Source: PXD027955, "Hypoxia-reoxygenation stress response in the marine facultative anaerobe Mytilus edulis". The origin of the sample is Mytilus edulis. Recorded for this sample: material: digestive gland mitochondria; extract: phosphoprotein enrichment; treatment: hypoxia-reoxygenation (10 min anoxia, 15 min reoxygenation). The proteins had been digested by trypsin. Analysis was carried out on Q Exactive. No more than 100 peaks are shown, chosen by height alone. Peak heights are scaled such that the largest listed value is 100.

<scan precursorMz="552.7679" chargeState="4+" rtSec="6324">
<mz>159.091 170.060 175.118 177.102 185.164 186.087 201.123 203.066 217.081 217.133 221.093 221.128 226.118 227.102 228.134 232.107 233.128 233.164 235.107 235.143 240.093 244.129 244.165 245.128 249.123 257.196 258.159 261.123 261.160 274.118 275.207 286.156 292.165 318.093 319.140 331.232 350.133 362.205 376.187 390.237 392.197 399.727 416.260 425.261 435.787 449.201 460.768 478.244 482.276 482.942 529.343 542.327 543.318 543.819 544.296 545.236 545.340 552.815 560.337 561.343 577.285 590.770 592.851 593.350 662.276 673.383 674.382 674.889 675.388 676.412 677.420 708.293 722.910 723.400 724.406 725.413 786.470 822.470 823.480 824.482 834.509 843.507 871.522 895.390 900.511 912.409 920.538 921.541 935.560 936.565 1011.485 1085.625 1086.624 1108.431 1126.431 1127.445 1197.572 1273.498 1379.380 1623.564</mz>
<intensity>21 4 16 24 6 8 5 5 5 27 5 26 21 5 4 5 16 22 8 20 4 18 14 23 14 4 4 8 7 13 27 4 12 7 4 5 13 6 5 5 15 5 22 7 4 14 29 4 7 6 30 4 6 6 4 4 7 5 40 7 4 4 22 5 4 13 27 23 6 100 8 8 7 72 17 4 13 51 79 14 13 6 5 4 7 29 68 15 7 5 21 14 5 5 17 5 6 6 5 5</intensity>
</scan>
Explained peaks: y2 +KK 275.207, y3 +D 390.237, y5 +GL 560.337, y6 +Y 723.400, y6^2 362.205, y7 +V 822.470, y8 +I 935.560, b2 +YK 292.165, b3 +W 478.244, b5 +DD 708.293, b9 1126.431, b10 +F 1273.498, y2-H2O 257.196, y5-H2O 542.327, y5-NH3 543.318, internal-DSD 318.093, internal-SDF 350.133, internal-DFI 376.187, internal-YGLD 449.201, internal-KWDD 545.236, immonium W 159.091, y5+i 561.343, y6+i 724.406, y6+2i 725.413, y8+i 936.565
Suggested sequence: YKWDDTDSDFIVYGLDKK [99%]
Elemental formula: C102H146N22O33
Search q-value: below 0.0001
Measured neutral mass: 2207.042 Da
Residues the ladder does not order: Y1-K2, T6-D9, G14-L15